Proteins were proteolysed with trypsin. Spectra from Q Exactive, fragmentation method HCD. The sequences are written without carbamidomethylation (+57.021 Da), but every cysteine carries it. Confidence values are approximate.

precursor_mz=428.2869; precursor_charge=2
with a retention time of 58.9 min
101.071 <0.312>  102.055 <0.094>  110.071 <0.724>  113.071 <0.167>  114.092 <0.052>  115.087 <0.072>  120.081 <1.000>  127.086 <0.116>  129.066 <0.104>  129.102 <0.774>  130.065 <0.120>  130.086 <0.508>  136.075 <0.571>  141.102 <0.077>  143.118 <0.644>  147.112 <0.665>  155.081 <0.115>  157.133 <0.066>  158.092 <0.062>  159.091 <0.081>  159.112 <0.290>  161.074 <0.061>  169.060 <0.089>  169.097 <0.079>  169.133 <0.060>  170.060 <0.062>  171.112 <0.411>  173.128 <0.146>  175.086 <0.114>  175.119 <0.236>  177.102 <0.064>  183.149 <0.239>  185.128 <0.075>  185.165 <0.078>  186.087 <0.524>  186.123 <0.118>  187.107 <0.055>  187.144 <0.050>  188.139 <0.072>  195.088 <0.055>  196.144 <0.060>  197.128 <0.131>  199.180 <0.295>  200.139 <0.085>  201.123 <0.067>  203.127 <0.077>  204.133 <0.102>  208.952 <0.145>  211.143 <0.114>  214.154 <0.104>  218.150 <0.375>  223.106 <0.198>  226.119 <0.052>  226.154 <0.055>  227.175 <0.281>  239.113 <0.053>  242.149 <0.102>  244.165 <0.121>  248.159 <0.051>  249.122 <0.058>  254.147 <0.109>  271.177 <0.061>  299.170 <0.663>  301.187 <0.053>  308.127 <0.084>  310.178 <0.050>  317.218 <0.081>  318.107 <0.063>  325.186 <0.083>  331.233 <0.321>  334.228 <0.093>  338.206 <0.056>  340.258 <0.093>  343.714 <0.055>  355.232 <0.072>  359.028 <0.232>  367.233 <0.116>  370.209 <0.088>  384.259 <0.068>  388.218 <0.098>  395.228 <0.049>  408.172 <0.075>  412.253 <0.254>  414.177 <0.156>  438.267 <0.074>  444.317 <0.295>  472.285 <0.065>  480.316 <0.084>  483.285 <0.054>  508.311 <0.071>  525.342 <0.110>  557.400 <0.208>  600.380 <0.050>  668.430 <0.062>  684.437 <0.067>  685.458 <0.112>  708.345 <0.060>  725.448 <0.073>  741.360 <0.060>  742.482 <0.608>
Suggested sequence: IGQILLAK
Conf.: almost certain
Alternative assignments: none close
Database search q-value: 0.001
Assignments: [(101.07, "imm. Q"), (129.10, "y1-H2O"), (130.09, "y1-NH3"), (143.12, "a2"), (147.11, "y1"), (171.11, "b2"), (200.14, "y2-H2O"), (201.12, "y2-NH3"), (218.15, "y2"), (271.18, "a3"), (299.17, "b3"), (331.23, "y3"), (340.26, "internal ILL"), (355.23, "internal QIL"), (384.26, "a4"), (395.23, "b4-NH3"), (412.25, "b4"), (444.32, "y4"), (508.31, "b5-NH3"), (525.34, "b5"), (557.40, "y5"), (668.43, "y6-NH3"), (685.46, "y6"), (725.45, "y7-NH3"), (742.48, "y7")]